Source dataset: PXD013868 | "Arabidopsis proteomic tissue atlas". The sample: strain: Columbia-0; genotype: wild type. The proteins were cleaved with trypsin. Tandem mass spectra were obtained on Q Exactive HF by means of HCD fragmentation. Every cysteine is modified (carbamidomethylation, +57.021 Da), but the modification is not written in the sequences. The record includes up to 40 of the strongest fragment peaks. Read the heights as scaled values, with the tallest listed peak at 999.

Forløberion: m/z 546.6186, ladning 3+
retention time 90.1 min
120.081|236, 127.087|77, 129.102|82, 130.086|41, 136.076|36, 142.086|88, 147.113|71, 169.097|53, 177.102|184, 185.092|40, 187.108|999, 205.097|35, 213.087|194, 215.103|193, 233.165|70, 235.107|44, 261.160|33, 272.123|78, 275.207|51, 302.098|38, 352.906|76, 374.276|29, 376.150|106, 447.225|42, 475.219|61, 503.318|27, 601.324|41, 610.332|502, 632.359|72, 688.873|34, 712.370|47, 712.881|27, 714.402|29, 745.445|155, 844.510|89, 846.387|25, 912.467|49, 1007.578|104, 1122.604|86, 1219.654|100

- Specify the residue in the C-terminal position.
  K, that is, lysine.

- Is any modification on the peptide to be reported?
  Negative.

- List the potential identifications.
  DVGFPDYVLEEVKK (confidence 99%)

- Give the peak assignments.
  - 120.081: imm(F)
- 129.102: y1-H2O
- 130.086: y1-NH3
- 136.076: imm(Y)
- 147.113: y1
- 177.102: internal-GF-CO
- 185.092: internal-PD-CO
- 187.108: a2
- 205.097: internal-GF
- 213.087: internal-PD
- 215.103: b2
- 272.123: b3
- 275.207: y2
- 374.276: y3
- 376.150: internal-PDY
- 475.219: internal-PDYV
- 503.318: y4
- 601.324: y10-H2O^2
- 610.332: y10^2
- 632.359: y5
- 712.370: y12^2
- 745.445: y6
- 844.510: y7
- 1007.578: y8
- 1122.604: y9
- 1219.654: y10

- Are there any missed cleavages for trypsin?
  The number of missed sites is 1: after K13.

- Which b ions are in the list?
  b2 and b3.